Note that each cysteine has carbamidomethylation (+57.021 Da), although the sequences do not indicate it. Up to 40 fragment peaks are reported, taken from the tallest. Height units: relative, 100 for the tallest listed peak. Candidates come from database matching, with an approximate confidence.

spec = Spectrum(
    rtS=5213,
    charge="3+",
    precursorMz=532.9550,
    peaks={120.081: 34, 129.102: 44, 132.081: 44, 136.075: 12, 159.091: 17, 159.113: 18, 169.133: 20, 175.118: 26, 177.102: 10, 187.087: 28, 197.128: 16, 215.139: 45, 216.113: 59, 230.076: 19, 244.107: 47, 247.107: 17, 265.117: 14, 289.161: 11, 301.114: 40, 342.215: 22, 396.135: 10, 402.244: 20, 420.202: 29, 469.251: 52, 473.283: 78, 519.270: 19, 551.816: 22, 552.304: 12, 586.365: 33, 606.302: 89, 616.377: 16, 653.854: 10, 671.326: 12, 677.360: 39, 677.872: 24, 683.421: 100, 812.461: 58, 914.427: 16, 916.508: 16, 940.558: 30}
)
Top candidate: GWDNALKEPLAINR
Conf.: 99%
Runners-up: none found
Modifications: none
Molecular formula: C71H113N21O21
Bond coverage: 9 of 13
Observed mass: 1595.843 Da
Interpreted peaks: {"imm(W)": 159.091, "y1": 175.118, "a2": 216.113, "internal-DN": 230.076, "b2": 244.107, "y2": 289.161, "internal-DNA": 301.114, "y6++": 342.215, "y3": 402.244, "y4": 473.283, "y5": 586.365, "y6": 683.421, "y7": 812.461, "b8": 914.427, "y8": 940.558}

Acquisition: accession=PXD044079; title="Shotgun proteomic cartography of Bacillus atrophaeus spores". Sample source (organism): Bacillus atrophaeus ATCC 9372. Digestion was done with trypsin. Measurements were performed with Q Exactive HF as the instrument.